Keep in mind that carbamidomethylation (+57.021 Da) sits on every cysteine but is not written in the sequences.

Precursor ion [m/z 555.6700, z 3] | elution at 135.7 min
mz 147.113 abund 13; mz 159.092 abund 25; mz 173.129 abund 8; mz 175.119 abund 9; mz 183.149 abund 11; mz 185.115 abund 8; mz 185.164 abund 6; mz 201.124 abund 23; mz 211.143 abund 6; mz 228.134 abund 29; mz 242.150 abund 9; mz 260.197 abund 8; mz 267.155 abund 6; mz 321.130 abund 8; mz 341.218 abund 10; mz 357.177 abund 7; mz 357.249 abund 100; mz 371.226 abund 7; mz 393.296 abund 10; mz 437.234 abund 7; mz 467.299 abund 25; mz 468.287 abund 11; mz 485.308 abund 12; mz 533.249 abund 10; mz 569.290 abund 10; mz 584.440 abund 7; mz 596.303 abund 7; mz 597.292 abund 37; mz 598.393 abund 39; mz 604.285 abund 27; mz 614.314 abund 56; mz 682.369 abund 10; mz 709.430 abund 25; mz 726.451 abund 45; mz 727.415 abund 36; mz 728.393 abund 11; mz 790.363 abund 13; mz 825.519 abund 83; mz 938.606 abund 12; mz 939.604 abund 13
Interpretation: ISGLENLLVQLQPLK
Estimated confidence: 99%
Chemical formula: C76H133N19O22; Calculated monoisotopic mass: 1663.9873 Da; Precursor error: +0.5 ppm; Share of listed intensity explained: 75%; Bonds covered: 11 of 14; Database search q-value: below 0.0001; Protein: Uncharacterized protein (Bd2455, Q6MKE3); Residues: 174-188
Ion assignments: 147.113 = y1; 173.129 = a2; 183.149 = internal-PL-CO; 201.124 = b2; 211.143 = internal-PL; 228.134 = internal-NL; 242.150 = internal-QL; 260.197 = y2; 341.218 = internal-NLL; 357.177 = internal-LEN; 357.249 = y3; 371.226 = b4; 467.299 = y4-H2O; 468.287 = y4-NH3; 485.308 = y4; 596.303 = b6-H2O; 597.292 = b6-NH3; 598.393 = y5; 614.314 = b6; 709.430 = y6-NH3; 726.451 = y6; 825.519 = y7; 938.606 = y8; 939.604 = y8 isotope

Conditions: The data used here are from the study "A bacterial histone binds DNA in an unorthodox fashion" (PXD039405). Sample conditions: organism: Bdellovibrio bacteriovorus; material: cells; extract: whole cell extract; method: Q Exactive, HCD, 120 min gradient. Proteins were digested with trypsin. Frag. method: HCD.